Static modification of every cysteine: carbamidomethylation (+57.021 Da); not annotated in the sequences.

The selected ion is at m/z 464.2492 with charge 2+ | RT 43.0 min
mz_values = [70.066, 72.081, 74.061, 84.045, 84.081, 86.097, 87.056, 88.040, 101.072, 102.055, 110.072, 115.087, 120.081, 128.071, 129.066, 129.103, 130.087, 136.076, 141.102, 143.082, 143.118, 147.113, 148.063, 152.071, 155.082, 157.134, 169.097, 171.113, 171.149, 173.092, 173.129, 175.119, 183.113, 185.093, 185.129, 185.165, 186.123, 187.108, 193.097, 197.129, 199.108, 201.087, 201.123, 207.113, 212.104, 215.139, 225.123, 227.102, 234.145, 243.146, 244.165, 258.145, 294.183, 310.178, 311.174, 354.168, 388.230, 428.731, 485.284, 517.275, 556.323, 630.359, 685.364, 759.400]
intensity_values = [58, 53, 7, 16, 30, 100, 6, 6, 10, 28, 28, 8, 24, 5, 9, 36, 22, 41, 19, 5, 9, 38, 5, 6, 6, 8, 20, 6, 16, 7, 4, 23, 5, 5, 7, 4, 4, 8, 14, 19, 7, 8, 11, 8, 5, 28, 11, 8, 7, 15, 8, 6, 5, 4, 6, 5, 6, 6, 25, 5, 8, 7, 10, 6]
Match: APEIEVNR (prob. 0.60) / APEDLNIR (prob. 0.35)
Identified fragments, assuming the first:
P immonium: 70.066
V immonium: 72.081
E-H2O immonium: 84.045
L/I immonium: 86.097
N immonium: 87.056
E immonium: 102.055
a2: 141.102
b2: 169.097
y1: 175.119
y3: 388.230
y7^2: 428.731
y4: 517.275
y5: 630.359
y6: 759.400

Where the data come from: Organisms in this study: Caenorhabditis elegans and Homo sapiens. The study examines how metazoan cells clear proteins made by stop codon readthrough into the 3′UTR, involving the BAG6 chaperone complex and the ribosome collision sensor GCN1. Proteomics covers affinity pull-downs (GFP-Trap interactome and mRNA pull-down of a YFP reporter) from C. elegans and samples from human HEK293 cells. Enzyme used for proteolysis: trypsin. Peptides were fragmented with HCD and the spectra were recorded on Q Exactive HF.